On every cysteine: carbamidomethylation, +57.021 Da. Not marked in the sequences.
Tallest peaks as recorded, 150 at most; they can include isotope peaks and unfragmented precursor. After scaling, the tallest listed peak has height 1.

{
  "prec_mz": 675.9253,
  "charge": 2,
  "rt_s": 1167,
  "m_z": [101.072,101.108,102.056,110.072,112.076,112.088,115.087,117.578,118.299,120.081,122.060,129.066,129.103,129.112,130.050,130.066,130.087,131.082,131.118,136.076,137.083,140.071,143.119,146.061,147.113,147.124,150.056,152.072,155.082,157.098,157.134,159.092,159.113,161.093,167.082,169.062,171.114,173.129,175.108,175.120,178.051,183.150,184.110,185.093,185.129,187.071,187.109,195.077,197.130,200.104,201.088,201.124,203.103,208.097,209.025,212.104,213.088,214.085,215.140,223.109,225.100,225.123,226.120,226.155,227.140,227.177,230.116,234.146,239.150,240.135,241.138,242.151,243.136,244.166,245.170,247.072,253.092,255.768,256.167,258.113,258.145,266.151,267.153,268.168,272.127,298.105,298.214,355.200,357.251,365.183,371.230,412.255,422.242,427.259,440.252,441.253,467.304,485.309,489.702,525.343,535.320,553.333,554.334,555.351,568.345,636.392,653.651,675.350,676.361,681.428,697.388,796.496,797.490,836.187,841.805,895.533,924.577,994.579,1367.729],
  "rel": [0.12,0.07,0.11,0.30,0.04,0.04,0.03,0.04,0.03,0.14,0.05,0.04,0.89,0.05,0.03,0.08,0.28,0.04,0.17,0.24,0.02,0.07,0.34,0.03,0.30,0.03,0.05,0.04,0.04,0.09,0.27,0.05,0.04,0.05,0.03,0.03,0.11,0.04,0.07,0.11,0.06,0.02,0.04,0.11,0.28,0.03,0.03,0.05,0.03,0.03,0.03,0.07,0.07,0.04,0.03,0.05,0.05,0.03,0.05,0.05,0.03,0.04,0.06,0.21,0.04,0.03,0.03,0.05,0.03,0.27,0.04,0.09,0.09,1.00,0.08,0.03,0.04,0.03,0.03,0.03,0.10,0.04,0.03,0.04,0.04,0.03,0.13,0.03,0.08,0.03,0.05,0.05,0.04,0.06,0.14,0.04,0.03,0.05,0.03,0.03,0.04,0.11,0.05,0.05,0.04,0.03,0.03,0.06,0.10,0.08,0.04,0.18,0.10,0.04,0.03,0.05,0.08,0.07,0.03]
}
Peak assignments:
147.113 → y1 +K
244.166 → y2 +P
357.251 → y3 +I
796.496 → y8
185.129 → b2 +AL
298.214 → b3 +I
427.259 → b4 +E
555.351 → b5 +K
895.533 → b9
129.103 → y1-18
130.087 → y1-17
226.155 → y2-18
227.140 → y2-17
681.428 → y7-18
157.134 → a2
256.167 → internal VGV
355.200 → internal EKP
371.230 → internal IEK
412.255 → internal KPSV
440.252 → internal PSVGV
553.333 → internal PSVGVI
101.108 → imm. K
102.056 → imm. E
245.170 → y2 13C
441.253 → internal PSVGV 13C
554.334 → internal PSVGVI 13C
Call: ALIEKPSVGVIPK
Estimated confidence: high
Calculated mass: 1349.8282 Da
Mass error: +5.8 ppm
Intensity explained: 45%
Protein match: Type II secretion system core protein G (gspG, A0A0K2GCE2)
Location: 107-119
Neutral mass: 1349.836 Da

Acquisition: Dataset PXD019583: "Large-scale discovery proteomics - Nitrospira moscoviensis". The sample derives from Nitrospira moscoviensis. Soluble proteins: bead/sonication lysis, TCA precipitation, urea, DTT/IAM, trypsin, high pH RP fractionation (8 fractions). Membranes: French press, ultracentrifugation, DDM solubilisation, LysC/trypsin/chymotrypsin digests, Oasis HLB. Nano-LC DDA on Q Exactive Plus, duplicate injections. Sample conditions: strain: M-1; genome: NZ_CP011801.1; material: cells; medium: NOB mineral salts medium with nitrite; setting: membrane bioreactor, steady state; extract: membrane protein fraction (DDM solubilised). The proteins underwent trypsin digestion.